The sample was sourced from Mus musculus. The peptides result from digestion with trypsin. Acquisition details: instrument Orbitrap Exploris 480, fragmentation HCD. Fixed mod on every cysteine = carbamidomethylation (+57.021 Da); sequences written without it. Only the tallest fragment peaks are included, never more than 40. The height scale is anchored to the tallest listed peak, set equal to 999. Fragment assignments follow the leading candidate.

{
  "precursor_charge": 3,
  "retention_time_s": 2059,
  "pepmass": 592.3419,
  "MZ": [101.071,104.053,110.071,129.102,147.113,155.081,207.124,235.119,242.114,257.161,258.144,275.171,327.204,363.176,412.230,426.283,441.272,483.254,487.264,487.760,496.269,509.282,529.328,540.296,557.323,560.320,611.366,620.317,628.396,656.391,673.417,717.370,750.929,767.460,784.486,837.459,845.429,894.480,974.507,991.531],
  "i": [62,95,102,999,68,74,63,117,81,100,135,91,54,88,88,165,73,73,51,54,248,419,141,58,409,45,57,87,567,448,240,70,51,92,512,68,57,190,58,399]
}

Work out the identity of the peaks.
y(1)+ +K (147.113); y(2)+ +Q (275.171); y(3)+ +H (412.230); y(4)+ +P (509.282); y(7)+ +SIQ (837.459); y(8)+ +G (894.480); y(9)+ +P (991.531); y(9)++ (496.269); y(10)++ +K (560.320); b(4)+ (426.283); b(5)+ +M (557.323); b(6)+ +V (656.391); b(7)+ +K (784.486); b(8)++ +P (441.272); b(14)++ (750.929); y(1)-H2O+ (129.102); y(2)-H2O+ (257.161); y(2)-NH3+ (258.144); y(5)-NH3+ (620.317); y(9)-NH3+ (974.507); y(9)-H2O++ (487.264); y(9)-NH3++ (487.760); b(5)-NH3+ (540.296); b(7)-NH3+ (767.460); a(5)+ (529.328); a(6)+ (628.396); int PG (155.081); int PH-CO (207.124); int PH (235.119); int PGS (242.114); int QPH (363.176); int PGSIQ (483.254); Imm-Q (101.071); Imm-M (104.053); Imm-H (110.071)

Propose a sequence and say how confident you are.
RGLVMVKPGSIQPHQK (confident, 99%)

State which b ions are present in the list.
b4, b5, b6, b7, b8 and b14.

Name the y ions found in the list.
y1, y2, y3, y4, y7, y8, y9 and y10.